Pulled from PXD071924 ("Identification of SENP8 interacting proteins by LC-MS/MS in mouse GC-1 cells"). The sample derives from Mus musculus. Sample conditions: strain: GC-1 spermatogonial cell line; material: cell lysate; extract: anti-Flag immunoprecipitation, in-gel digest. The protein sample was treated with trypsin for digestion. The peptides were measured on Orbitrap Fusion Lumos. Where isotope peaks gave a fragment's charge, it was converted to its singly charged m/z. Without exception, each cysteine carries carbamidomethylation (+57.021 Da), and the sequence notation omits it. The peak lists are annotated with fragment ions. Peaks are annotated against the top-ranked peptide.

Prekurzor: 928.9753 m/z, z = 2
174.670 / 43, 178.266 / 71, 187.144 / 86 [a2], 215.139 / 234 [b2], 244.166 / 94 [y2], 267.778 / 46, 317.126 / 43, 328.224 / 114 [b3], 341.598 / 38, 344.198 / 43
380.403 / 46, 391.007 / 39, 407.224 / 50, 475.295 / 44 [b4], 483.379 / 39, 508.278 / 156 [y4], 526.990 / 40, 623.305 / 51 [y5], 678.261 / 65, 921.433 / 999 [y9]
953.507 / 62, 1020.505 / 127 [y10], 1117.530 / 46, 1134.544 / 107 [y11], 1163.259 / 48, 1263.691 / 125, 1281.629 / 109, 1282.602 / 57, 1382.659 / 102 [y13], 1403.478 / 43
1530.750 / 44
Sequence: TLLFTFNVPGSGN(+0.98)TYPK (prob. 98%)
PTMs: deamidation on N13 | Formula: C87H129N19O26 | Calculated mass: 1855.9356 Da | Error: +0.2 ppm | Share of listed intensity explained: 66% | Taxon: Mus musculus | Observed mass: 1855.936 Da